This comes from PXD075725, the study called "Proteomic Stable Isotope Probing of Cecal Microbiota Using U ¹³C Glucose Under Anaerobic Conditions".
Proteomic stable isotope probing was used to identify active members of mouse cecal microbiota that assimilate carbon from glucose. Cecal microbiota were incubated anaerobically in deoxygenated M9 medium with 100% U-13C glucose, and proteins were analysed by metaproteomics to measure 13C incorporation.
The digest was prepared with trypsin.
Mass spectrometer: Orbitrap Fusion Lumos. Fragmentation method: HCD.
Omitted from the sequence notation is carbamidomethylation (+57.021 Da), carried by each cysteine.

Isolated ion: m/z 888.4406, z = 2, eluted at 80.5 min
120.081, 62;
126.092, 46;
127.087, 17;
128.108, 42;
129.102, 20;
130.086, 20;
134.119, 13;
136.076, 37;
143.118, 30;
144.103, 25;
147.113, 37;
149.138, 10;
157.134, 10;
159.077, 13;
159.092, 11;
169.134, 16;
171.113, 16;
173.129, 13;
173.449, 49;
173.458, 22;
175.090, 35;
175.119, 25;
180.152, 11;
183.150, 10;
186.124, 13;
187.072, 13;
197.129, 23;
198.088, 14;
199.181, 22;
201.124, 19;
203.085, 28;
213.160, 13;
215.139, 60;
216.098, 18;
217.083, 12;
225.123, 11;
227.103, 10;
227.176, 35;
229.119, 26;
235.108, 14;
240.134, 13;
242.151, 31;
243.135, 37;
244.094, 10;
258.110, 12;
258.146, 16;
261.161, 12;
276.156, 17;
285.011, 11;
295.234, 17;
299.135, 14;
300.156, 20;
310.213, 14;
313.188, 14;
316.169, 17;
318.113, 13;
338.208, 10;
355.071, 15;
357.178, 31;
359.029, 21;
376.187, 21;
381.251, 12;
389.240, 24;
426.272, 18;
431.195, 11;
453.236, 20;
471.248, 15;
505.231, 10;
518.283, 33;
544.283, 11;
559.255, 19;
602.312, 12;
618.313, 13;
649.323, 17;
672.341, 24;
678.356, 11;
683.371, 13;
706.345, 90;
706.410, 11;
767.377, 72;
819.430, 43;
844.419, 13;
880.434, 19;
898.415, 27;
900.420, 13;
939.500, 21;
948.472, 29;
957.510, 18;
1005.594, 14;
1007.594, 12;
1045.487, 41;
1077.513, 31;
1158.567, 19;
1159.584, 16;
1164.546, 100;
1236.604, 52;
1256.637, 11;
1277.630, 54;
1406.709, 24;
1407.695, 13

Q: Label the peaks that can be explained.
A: y1 147.11 | y7 767.38 | y8 898.42 | y9 1045.49 | y10 1158.57 | b2 243.14 | b4 471.25 | b5 618.31 | y1-H2O 129.10 | y1-NH3 130.09 | y2-NH3 201.12 | b2-H2O 225.12 | b3-H2O 338.21 | b4-H2O 453.24 | a2 215.14 | int IDF 376.19 | immonium F 120.08

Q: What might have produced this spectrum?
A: EIIDFLFMPSFSMAK
Confidence in the match: confident

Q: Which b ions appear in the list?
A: b2, b4 and b5.

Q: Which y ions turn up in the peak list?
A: y1, y7, y8, y9 and y10.

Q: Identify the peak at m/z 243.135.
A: The ion b2 accounts for m/z 243.135: the first 2 residues (EI), charge 1+.

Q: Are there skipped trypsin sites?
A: None.